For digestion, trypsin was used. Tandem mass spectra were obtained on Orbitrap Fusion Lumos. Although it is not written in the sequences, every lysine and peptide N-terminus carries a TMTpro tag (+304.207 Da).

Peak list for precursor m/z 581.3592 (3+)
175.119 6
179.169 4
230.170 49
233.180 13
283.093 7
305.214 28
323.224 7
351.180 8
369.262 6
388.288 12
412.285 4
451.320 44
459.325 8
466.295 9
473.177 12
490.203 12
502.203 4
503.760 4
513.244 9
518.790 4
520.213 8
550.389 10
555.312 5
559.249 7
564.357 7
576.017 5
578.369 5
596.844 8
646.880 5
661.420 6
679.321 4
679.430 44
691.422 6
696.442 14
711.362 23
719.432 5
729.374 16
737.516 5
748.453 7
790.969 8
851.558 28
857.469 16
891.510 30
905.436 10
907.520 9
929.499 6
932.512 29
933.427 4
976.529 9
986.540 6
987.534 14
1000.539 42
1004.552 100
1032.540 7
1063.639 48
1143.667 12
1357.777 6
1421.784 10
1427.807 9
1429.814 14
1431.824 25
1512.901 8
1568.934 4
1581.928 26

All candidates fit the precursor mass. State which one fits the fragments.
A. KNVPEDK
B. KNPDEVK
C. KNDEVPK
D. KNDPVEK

Chosen: B (KNPDEVK). The b and y ion matches total 5 for A, 9 for B, 5 for C and 7 for D.

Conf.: confident
Peak annotations: 1063.639: b4+; 679.430: y3+; 451.320: y1+; 891.510: y5+; 851.558: b2+; 305.214: tag ion; 987.534: y6-H2O+; 550.389: y2+; 466.295: b3-NH3++; 596.844: b5++; 369.262: b1++; 661.420: y3-H2O+; 737.516: b1+